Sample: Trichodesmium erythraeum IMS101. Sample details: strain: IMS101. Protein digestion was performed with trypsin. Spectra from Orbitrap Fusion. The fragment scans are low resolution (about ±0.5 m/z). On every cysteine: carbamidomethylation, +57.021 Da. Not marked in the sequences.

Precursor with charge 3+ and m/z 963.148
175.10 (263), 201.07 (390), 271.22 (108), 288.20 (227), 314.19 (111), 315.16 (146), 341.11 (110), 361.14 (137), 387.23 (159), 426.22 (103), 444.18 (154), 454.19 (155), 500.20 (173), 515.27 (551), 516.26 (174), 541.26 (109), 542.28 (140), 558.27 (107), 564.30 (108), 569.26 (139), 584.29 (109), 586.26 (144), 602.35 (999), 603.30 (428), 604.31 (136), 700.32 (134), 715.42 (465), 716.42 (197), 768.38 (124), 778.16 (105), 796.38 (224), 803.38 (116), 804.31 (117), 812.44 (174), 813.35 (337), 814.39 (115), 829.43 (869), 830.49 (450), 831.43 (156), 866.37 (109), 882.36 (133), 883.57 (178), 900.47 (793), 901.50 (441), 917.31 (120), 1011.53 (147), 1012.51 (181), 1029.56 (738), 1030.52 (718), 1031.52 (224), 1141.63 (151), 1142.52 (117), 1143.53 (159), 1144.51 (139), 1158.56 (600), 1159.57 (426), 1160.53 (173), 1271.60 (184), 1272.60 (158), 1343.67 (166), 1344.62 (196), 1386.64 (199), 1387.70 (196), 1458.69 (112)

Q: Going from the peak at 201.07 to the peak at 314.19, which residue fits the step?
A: Measured gap 113.12 versus residue mass 113.08: a match to leucine or isoleucine (L/I).

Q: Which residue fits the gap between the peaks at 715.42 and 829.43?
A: A difference of 114.01 is observed; it matches asparagine (N), residue mass 114.04.

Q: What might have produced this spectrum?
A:
  AELSNANLSGADLSSADLEEANLSGAVLR (firm, 99%)

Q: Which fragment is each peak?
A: 175.10 (y1) | 201.07 (b2) | 288.20 (y2) | 314.19 (b3) | 387.23 (y3) | 515.27 (y5 or b5) | 558.27 (a6) | 569.26 (b6-NH3) | 584.29 (y6-H2O) | 586.26 (b6) | 602.35 (y6) | 603.30 (y6 M+1) | 700.32 (b7) | 715.42 (y7) | 716.42 (y7 M+1) | 796.38 (b8-NH3) | 812.44 (y8-NH3) | 813.35 (b8) | 814.39 (b8 M+1) | 829.43 (y8) | 830.49 (y8 M+1) | 882.36 (b9-H2O) | 900.47 (y9 or b9) | 1011.53 (y10-H2O or b11-NH3) | 1012.51 (y10-NH3) | 1029.56 (y10) | 1141.63 (y11-NH3) | 1142.52 (y11-NH3 M+1) | 1143.53 (b12 or b23 2+) | 1158.56 (y11) | 1159.57 (y11 M+1) | 1271.60 (y12) | 1272.60 (y12 M+1) | 1343.67 (b14) | 1344.62 (y27 2+) | 1386.64 (y13) | 1387.70 (y13 M+1)

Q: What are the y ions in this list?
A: y1, y2, y3, y6, y7, y8, y10, y11, y12, y13 and y27.

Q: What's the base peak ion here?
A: Ion y6 is the peak at m/z 602.35: the last 6 residues (SGAVLR), charge 1+.

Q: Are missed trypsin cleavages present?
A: The peptide contains none.